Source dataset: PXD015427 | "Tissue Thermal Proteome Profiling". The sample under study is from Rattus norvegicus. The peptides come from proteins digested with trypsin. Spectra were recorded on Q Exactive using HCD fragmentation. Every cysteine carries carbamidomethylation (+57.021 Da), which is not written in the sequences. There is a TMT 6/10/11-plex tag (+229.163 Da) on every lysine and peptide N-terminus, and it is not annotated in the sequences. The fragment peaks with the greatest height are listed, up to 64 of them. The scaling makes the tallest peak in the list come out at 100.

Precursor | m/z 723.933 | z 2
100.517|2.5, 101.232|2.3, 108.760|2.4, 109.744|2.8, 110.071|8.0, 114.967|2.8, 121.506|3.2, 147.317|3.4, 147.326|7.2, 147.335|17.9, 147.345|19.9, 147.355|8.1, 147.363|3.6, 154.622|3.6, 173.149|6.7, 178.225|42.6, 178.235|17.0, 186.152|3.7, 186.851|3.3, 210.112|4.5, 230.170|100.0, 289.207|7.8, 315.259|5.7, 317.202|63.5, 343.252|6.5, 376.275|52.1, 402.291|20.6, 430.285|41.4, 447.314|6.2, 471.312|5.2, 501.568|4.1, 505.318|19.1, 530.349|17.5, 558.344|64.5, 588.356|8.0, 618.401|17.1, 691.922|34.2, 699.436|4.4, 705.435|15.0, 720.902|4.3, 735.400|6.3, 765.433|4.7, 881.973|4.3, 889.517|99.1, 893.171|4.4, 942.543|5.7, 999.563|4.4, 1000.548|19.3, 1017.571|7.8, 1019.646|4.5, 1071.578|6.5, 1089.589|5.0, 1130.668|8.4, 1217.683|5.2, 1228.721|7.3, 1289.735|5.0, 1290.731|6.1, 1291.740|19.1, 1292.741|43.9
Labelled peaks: {"tag ion": 230.170, "a1": 289.207, "b1": 317.202, "y1": 376.275, "a2": 402.291, "b2": 430.285, "y2": 505.318, "a3": 530.349, "b3": 558.344, "y3": 618.401, "y4": 705.435, "y6": 889.517, "b7": 942.543, "y7-H2O": 999.563, "y7-NH3": 1000.548, "y7": 1017.571, "b8": 1071.578, "y8": 1130.668}
Peptide: SIQPSSLEK (secure, 99%)
PTMs: only the fixed ones
Monoisotopic mass: 1445.8495 Da
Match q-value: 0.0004
Protein match: Similar to human chromosome X open reading frame 66 (Cxhxorf66, D3ZLZ3)
Species: Rattus norvegicus